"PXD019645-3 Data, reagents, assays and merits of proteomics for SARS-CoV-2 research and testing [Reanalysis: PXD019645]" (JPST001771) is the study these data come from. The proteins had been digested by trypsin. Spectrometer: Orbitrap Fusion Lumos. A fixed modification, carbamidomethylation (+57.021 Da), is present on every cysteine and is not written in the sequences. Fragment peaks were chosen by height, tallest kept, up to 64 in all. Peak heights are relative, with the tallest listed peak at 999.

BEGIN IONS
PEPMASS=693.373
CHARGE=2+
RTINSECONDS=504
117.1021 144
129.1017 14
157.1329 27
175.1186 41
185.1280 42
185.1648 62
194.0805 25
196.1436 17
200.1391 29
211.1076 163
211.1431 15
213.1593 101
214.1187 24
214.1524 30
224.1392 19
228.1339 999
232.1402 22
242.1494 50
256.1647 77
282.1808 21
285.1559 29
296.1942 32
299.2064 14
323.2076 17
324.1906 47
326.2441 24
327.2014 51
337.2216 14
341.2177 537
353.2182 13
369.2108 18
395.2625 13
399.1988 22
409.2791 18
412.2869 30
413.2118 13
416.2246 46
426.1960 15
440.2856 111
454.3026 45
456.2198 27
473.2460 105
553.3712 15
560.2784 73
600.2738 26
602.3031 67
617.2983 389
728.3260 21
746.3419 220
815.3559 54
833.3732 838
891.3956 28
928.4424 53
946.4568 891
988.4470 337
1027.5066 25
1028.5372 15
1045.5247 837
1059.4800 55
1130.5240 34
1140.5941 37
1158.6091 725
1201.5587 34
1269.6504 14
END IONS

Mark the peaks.
y1 (175.1186); y2 (232.1402); y4 (416.2246); y5 (473.2460); y6 (560.2784); y7 (617.2983); y8 (746.3419); y9 (833.3732); y10 (946.4568); y11 (1045.5247); y12 (1158.6091); b2 (228.1339); b3 (341.2177); b4 (440.2856); b5 (553.3712); y4-NH3 (399.1988); y5-NH3 (456.2198); y7-NH3 (600.2738); y8-H2O (728.3260); y9-H2O (815.3559); y10-H2O (928.4424); y11-H2O (1027.5066); y12-H2O (1140.5941); y13-NH3 (1269.6504); b2-NH3 (211.1076); b3-H2O (323.2076); b3-NH3 (324.1906); a2 (200.1391); int IV-CO (185.1648); int IV (213.1593); int QI-CO (214.1524); int QI (242.1494); int IVL (326.2441); int QIVL (454.3026)

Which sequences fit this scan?
VQIVLSEGSGPSGR
Match confidence: 99%